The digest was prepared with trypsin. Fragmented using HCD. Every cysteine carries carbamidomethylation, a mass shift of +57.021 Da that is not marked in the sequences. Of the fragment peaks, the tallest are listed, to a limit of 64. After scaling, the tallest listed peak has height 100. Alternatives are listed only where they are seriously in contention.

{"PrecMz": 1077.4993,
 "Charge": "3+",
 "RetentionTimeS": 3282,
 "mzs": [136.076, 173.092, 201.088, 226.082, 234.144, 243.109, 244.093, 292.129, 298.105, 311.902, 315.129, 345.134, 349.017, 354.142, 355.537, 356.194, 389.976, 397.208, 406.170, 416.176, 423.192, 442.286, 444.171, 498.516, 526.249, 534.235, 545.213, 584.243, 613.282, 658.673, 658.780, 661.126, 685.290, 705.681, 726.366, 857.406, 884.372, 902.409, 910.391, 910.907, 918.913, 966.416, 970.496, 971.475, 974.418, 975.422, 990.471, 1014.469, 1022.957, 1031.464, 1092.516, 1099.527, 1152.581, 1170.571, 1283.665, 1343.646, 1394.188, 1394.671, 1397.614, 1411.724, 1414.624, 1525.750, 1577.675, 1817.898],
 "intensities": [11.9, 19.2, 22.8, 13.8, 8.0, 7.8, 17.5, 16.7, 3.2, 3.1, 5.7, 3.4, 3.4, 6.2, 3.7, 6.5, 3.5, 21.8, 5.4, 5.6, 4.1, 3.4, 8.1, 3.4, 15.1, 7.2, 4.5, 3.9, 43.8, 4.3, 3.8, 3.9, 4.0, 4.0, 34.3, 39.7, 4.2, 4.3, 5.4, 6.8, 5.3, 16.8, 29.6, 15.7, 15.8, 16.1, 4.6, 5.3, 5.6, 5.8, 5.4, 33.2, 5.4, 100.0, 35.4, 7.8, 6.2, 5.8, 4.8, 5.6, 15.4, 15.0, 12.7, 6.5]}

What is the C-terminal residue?
The residue is lysine (K).

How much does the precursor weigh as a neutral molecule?
By the relation M = (m/z − 1.00728) × 3, M is 3229.476 Da.

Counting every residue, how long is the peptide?
28 residues in total.

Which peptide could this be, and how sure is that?
1. AENETGNM(+15.99)AIHMVYQNQIAELMLSEYSK 0.90
2. AENETGNMAIHM(+15.99)VYQNQIAELMLSEYSK 0.10

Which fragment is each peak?
136.08 Y immonium | 173.09 a2 | 201.09 b2 | 226.08 internal EN-18 | 234.14 y2 | 243.11 internal QN | 244.09 internal EN | 292.13 internal YQ | 298.11 b3-17 | 315.13 b3 | 356.19 internal NQI | 397.21 y3 | 406.17 internal YQN | 416.18 a4 | 444.17 b4 | 526.25 y4 | 545.21 b5 | 584.24 b11-17^2 | 613.28 y5 | 726.37 y6 | 857.41 y7 | 910.39 b16^2 | 970.50 y8 | 974.42 b17^2 | 1092.52 y18^2 | 1099.53 y9 | 1152.58 y10-18 | 1170.57 y10 | 1283.67 y11 | 1343.65 y23^2 | 1394.67 y12-17 | 1411.72 y12 | 1414.62 b13 | 1525.75 y13 | 1577.68 b14

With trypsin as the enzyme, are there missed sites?
The peptide contains none.

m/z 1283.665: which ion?
The ion observed at m/z 1283.665 is y11. It represents the last 11 residues (IAELMLSEYSK), charge 1+.

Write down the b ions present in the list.
b2, b3, b4, b5, b13, b14, b16 and b17.

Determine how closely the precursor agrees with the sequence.
The deviation from the calculated m/z of 1077.4983 is +1.0 ppm.